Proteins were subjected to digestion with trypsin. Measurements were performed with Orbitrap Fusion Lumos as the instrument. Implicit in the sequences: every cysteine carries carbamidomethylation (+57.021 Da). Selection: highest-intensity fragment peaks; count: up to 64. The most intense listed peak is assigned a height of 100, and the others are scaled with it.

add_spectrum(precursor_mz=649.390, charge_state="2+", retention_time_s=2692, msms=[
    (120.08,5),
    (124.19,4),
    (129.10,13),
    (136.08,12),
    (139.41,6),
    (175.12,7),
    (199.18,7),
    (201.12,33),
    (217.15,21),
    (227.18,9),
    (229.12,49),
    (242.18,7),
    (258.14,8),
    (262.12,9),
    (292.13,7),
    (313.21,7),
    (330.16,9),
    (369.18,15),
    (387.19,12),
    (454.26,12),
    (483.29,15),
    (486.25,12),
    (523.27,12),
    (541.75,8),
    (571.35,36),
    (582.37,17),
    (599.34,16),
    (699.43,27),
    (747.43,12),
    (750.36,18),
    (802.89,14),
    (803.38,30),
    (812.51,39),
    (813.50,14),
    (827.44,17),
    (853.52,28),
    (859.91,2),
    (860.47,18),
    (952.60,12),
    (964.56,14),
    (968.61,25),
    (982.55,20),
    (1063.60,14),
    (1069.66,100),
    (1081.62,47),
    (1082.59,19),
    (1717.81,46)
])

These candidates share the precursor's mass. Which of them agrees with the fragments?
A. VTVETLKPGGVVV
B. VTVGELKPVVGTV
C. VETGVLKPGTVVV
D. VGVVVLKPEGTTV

Option C, VETGVLKPGTVVV. How many b and y ions does each candidate match? 4 for A, 6 for B, 13 for C and 1 for D.

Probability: 0.99
Fragment ions: 201.12 [a2+], 217.15 [y2+], 229.12 [b2+], 242.18 [internal LK], 258.14 [internal TGV], 330.16 [b3+], 369.18 [b4-H2O+], 387.19 [b4+], 454.26 [internal PGTVV], 486.25 [b5+], 571.35 [y6+], 599.34 [b6+], 699.43 [y7+], 812.51 [y8+], 964.56 [b10-H2O+], 968.61 [y10+], 982.55 [b10+], 1063.60 [b11-H2O+], 1069.66 [y11+], 1081.62 [b11+]